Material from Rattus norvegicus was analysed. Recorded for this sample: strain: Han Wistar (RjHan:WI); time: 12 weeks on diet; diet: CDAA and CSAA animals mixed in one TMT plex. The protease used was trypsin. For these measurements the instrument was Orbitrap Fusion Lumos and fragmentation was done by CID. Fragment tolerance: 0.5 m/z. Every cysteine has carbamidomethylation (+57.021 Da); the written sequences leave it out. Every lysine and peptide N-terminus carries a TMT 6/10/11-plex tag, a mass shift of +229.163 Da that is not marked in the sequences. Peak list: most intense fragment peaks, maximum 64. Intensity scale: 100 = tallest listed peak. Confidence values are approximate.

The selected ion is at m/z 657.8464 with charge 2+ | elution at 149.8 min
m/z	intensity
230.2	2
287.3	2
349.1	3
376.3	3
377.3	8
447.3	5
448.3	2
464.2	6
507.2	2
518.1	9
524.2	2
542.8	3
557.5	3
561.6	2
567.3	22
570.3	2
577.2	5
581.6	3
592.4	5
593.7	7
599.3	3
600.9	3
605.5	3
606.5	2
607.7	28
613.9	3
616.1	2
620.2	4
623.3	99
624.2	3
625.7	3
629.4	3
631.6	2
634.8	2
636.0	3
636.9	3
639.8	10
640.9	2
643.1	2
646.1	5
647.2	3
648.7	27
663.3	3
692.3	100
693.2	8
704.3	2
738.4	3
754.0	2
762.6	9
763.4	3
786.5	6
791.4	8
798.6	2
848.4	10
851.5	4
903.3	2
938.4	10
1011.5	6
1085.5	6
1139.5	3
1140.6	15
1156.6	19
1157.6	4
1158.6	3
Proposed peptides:
  FSIDVGYER [confident]
Elemental formula: C57[13C]4H92N13[15N]O18 | Precursor mass error: -2.7 ppm | Intensity explained: 59% | Cleavages seen: 8 of 8 | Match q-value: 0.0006 | Source protein: Actin-related protein 3 (Actr3, Q4V7C7) | Taxon: Rattus norvegicus | Termini: one end was not made by the enzyme | Order taken from the database: none
Annotation:
230.2	2	none
287.3	2	none
349.1	3	a1
376.3	3	none
377.3	8	b1
447.3	5	none
448.3	2	none
464.2	6	b2
507.2	2	y4-NH3
518.1	9	none
524.2	2	y4
542.8	3	none
557.5	3	none
561.6	2	none
567.3	22	none
570.3	2	none
577.2	5	b3
581.6	3	none
592.4	5	none
593.7	7	none
599.3	3	none
600.9	3	none
605.5	3	none
606.5	2	none
607.7	28	none
613.9	3	none
616.1	2	none
620.2	4	none
623.3	99	y5
624.2	3	y5 13C
625.7	3	none
629.4	3	none
631.6	2	none
634.8	2	none
636.0	3	none
636.9	3	none
639.8	10	none
640.9	2	none
643.1	2	none
646.1	5	none
647.2	3	none
648.7	27	p-H2O(2+)
663.3	3	none
692.3	100	b4
693.2	8	b4 13C
704.3	2	none
738.4	3	y6
754.0	2	none
762.6	9	none
763.4	3	none
786.5	6	none
791.4	8	b5
798.6	2	none
848.4	10	b6
851.5	4	y7
903.3	2	none
938.4	10	y8
1011.5	6	b7
1085.5	6	none
1139.5	3	none
1140.6	15	b8
1156.6	19	none
1157.6	4	none
1158.6	3	none